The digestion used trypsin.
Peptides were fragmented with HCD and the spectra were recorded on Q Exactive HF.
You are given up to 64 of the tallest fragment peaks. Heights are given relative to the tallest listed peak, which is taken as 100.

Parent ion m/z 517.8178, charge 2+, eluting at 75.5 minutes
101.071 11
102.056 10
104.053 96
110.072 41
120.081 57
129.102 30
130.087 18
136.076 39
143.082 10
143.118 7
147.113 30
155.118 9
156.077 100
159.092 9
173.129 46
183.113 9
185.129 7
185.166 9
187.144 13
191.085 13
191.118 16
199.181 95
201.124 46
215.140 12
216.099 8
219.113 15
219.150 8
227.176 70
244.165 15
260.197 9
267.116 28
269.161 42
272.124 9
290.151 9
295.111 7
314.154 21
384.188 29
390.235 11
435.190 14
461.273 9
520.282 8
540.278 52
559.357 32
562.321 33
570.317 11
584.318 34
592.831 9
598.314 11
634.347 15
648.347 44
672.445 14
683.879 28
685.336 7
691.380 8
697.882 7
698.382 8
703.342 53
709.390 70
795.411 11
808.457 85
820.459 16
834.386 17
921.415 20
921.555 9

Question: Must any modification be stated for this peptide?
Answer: No, none.

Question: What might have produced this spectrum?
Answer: LLVFTASGVK (0.99)

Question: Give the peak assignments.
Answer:
120.08,imm(F)
129.10,y1-H2O
130.09,y1-NH3
147.11,y1
199.18,a2
216.10,int(ASG)
227.18,b2
390.24,y4
461.27,y5
562.32,y6
691.38,y7-H2O
709.39,y7
808.46,y8

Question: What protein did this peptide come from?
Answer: Bifunctional polynucleotide phosphatase/kinase (Pnkp, Q9JLV6), residues 152 to 161.